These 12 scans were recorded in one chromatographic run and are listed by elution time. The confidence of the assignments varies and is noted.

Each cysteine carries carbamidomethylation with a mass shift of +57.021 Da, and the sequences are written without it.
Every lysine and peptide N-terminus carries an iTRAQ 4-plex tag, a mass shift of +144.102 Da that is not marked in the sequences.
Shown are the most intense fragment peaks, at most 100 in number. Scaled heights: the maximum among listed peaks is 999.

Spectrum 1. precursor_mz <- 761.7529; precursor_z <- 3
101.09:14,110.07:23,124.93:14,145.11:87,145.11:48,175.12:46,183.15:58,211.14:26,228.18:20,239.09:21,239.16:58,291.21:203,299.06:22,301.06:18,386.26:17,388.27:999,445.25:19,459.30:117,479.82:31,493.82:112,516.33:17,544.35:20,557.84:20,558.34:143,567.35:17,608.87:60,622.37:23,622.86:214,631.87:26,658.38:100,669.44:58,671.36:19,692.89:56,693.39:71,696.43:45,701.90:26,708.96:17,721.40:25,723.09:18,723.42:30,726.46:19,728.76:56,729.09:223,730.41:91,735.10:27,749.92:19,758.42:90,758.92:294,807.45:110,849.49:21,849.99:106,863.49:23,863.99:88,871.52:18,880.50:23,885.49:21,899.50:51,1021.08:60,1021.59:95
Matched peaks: y(1) +R = 175.12, b(5) = 721.40, b(10)++ = 658.38, b(12)++ +NS = 758.92, b(13)++ +P = 807.45, b(14)++ +L = 863.99, b(12)-H2O++ = 749.92
Leading candidate: YNSVIPMRPLNSPLPRER (0.40)

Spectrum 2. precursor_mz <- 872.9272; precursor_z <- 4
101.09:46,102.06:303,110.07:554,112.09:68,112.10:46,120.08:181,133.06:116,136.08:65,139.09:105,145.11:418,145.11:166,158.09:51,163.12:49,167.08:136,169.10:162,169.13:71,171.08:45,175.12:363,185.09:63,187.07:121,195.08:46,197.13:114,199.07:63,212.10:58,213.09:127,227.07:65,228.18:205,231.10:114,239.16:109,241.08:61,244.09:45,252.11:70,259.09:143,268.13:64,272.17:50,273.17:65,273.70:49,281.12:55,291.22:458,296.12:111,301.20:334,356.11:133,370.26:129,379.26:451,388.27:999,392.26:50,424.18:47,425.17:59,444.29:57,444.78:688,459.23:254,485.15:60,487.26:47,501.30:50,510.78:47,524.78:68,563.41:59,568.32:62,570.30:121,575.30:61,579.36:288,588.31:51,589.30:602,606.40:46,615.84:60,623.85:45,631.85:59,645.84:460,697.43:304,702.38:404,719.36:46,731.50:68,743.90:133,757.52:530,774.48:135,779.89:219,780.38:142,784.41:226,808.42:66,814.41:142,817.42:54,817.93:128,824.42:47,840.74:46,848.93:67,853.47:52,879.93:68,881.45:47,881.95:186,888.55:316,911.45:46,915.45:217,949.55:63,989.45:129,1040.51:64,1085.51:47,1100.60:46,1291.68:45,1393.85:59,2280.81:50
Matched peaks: none
Leading candidate: none found

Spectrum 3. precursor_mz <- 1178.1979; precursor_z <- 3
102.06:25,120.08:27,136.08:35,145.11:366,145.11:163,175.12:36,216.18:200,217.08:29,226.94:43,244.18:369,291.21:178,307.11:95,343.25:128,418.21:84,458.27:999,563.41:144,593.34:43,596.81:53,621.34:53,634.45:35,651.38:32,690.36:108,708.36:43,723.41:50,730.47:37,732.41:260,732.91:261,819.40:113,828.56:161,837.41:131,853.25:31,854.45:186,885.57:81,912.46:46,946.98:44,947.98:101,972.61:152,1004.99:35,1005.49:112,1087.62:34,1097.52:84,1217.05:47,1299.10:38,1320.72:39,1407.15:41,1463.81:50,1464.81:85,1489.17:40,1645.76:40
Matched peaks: none
Leading candidate: no reliable match

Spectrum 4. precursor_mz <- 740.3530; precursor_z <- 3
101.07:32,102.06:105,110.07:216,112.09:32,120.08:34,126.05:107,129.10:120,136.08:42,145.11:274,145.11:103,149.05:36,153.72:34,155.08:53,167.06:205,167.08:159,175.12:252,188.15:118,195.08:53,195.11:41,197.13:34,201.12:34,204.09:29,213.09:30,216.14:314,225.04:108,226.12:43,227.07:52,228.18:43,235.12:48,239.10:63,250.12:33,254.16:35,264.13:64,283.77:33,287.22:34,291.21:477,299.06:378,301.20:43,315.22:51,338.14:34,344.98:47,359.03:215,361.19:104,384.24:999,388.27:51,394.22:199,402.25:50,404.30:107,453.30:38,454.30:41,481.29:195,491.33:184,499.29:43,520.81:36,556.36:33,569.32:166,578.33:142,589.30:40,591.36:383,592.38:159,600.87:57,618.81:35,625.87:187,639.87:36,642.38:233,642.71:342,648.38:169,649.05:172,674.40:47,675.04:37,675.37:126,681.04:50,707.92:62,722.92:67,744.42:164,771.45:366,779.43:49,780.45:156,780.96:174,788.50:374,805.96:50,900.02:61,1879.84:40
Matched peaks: none
Leading candidate: unassigned

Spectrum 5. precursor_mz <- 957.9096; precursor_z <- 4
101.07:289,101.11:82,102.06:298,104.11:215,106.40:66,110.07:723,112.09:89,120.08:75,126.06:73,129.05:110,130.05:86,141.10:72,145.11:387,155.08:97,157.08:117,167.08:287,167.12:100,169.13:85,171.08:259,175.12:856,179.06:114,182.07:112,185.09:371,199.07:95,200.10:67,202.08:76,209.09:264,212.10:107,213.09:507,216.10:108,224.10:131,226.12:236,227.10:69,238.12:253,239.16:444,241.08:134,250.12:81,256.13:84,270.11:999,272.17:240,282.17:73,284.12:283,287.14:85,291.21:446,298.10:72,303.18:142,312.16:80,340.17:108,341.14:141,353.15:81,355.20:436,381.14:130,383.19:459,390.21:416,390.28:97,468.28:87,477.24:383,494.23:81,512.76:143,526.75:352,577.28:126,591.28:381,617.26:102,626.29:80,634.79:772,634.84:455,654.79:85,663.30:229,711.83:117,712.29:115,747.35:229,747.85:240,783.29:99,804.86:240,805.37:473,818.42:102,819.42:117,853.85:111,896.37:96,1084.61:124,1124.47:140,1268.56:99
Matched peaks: none
Leading candidate: unassigned

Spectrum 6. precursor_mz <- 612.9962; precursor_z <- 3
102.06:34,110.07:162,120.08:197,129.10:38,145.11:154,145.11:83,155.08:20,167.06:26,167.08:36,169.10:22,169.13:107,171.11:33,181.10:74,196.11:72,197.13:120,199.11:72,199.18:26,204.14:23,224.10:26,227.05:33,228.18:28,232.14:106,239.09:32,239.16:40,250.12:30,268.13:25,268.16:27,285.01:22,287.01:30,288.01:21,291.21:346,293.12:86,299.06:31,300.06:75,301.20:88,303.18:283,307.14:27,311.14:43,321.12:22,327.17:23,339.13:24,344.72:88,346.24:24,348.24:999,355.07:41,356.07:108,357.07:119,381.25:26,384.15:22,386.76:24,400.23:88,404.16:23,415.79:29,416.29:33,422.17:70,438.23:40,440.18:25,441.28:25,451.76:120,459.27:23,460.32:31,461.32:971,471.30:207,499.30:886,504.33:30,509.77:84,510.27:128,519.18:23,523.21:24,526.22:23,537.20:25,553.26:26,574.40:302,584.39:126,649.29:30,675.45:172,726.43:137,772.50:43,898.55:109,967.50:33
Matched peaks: none
Leading candidate: not identified

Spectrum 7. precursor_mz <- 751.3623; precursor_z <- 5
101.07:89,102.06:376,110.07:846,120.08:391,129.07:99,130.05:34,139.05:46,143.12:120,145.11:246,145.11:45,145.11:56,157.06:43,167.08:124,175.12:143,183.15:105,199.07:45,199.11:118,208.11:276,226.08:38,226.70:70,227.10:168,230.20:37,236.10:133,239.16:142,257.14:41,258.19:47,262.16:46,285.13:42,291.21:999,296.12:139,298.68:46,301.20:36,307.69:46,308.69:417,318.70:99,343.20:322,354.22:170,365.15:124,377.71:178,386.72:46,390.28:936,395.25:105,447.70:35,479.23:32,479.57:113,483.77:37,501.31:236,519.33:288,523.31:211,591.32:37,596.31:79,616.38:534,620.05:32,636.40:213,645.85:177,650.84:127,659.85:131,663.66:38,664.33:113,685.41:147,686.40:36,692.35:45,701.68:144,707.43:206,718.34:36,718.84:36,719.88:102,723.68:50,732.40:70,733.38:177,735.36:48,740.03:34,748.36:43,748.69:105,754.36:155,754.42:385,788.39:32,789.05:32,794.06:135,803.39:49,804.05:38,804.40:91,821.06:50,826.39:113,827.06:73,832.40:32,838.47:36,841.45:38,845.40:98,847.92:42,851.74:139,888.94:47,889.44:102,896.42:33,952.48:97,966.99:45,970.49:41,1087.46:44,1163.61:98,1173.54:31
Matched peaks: none
Leading candidate: no confident match

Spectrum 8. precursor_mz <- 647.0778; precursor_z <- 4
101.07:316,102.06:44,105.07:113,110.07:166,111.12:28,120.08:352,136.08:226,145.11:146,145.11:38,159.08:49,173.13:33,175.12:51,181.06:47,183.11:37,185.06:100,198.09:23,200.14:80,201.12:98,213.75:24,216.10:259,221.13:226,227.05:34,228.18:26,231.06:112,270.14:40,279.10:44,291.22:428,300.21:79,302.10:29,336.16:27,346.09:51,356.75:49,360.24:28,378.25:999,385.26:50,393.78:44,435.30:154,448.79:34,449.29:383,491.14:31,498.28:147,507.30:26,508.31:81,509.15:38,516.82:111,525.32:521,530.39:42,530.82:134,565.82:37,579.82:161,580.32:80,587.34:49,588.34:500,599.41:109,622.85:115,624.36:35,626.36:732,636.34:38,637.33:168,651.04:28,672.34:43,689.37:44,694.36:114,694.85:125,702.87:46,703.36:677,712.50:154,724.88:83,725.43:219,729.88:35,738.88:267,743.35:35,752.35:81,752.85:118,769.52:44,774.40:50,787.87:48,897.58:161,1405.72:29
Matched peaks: none
Leading candidate: no confident match

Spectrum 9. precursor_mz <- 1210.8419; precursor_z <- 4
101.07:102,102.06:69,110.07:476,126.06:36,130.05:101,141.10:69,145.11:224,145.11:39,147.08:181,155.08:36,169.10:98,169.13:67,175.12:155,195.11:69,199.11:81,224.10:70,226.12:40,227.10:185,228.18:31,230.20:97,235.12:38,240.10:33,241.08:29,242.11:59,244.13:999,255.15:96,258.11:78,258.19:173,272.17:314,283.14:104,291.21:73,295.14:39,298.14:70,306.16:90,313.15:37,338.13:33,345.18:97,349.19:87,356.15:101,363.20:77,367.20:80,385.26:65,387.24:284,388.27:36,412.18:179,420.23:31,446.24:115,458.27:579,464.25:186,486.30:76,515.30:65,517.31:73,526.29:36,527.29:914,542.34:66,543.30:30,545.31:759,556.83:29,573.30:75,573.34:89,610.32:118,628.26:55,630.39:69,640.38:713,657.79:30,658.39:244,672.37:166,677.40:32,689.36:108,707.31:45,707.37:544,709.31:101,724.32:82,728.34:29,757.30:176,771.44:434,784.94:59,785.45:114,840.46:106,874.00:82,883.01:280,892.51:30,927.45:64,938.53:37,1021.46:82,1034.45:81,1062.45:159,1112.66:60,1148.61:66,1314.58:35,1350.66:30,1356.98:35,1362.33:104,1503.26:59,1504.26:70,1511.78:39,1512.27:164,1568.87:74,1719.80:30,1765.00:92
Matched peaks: none
Leading candidate: unknown

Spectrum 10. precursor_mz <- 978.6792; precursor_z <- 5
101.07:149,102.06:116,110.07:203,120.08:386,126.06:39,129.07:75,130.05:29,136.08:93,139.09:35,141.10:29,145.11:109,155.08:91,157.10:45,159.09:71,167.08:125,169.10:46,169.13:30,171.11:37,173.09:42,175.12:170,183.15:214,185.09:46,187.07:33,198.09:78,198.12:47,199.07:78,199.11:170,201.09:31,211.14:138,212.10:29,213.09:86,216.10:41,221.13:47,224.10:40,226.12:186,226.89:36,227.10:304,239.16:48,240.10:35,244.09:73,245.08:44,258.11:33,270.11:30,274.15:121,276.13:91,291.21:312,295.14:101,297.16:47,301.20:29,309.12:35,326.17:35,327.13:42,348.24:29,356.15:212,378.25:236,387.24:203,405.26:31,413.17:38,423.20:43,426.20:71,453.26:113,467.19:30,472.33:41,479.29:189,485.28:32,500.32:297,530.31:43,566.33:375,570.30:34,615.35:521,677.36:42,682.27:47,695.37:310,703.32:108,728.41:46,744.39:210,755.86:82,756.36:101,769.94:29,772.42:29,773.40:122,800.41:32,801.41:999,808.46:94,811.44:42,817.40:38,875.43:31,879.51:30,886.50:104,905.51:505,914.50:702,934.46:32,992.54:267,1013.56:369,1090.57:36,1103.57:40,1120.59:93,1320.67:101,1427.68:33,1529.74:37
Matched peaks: none
Leading candidate: no confident match

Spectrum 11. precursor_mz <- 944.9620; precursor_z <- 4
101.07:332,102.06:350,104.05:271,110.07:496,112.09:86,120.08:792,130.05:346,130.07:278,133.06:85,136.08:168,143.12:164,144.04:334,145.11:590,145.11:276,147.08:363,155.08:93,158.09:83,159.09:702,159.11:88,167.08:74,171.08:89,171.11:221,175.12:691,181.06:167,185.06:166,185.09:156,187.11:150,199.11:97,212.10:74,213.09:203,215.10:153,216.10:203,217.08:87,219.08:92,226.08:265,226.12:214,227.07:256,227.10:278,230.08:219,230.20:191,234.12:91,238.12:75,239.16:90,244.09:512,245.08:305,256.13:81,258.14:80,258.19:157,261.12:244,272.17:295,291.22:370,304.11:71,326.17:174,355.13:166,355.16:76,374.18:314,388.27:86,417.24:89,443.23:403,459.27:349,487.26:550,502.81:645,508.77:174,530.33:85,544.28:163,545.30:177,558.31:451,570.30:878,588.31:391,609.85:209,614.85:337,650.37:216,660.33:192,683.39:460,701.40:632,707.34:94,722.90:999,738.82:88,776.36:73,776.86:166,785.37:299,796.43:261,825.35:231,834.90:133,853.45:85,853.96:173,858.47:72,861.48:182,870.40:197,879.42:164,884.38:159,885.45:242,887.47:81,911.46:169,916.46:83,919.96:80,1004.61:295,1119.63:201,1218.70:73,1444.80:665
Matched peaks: none
Leading candidate: no reliable match

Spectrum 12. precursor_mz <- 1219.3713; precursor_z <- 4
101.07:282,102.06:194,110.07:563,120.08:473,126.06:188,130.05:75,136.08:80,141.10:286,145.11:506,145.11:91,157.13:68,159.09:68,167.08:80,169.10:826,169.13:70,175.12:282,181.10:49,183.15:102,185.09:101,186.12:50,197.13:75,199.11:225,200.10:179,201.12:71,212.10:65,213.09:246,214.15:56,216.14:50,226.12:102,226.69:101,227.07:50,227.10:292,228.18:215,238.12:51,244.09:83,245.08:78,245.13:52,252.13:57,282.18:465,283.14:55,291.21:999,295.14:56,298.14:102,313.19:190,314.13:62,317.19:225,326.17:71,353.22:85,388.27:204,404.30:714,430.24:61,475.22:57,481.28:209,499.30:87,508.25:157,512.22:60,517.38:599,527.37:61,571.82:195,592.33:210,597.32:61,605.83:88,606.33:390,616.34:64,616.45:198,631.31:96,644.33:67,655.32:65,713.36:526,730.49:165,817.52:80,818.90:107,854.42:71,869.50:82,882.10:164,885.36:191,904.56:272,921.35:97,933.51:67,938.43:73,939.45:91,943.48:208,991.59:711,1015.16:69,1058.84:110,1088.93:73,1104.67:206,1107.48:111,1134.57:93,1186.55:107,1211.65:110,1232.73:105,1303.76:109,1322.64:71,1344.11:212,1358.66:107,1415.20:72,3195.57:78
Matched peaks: none
Leading candidate: not identified

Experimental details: The biological source of the sample is Mus musculus. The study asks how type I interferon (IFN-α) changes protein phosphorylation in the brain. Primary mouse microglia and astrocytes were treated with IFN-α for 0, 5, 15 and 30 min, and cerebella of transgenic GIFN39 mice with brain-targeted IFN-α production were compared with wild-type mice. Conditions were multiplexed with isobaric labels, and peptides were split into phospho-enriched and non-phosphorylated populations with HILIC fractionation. Recorded for this sample: material: primary astrocytes; extract: singly phosphorylated peptides; fraction: 2. The digesting enzyme was trypsin. The instrument was Q Exactive.